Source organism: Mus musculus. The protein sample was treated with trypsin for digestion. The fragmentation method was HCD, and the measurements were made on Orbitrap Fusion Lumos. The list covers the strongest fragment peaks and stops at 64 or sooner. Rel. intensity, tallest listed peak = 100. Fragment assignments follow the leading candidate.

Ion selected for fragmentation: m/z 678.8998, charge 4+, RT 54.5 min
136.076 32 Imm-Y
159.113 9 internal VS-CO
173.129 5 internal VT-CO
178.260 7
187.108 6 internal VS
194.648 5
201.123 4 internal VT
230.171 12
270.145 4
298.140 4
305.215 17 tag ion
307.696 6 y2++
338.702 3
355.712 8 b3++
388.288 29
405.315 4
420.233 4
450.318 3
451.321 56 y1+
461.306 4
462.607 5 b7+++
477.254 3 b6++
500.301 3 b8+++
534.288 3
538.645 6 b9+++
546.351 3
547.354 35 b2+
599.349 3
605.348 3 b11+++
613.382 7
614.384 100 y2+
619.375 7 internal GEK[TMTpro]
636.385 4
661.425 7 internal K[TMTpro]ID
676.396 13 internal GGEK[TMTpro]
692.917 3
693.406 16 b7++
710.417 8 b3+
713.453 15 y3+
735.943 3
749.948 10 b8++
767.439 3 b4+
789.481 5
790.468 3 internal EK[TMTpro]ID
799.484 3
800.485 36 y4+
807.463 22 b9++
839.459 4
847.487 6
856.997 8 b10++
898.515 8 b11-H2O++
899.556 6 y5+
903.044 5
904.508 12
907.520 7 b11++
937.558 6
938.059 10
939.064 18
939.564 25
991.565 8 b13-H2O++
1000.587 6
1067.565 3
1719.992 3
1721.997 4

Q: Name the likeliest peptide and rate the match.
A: NK[TMTpro]YGGEK[TMTpro]IDVTVSVYK[TMTpro] (confidence 0.99)

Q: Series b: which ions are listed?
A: b2, b3, b4, b6, b7, b8, b9, b10 and b11.

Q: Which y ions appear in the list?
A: y1, y2, y3, y4 and y5.